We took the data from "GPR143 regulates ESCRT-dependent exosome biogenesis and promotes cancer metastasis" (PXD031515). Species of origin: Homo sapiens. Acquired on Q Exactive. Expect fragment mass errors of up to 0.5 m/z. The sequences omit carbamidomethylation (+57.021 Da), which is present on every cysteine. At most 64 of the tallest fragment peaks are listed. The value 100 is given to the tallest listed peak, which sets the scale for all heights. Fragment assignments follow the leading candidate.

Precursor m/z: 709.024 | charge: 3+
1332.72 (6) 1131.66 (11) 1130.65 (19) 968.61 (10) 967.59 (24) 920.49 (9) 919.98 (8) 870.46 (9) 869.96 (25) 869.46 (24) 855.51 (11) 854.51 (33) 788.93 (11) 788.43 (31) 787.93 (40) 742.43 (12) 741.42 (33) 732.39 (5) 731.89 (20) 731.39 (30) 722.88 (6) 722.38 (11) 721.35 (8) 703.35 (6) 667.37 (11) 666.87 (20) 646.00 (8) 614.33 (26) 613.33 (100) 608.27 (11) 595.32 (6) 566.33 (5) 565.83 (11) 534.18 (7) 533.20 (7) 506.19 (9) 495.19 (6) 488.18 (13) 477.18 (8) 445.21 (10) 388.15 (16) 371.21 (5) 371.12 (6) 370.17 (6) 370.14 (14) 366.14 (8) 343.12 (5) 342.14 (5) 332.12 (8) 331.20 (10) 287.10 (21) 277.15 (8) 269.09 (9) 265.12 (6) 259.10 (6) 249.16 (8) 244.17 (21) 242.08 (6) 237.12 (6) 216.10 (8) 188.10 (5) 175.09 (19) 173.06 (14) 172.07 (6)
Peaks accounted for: -
Peptide candidates: no peptide assigned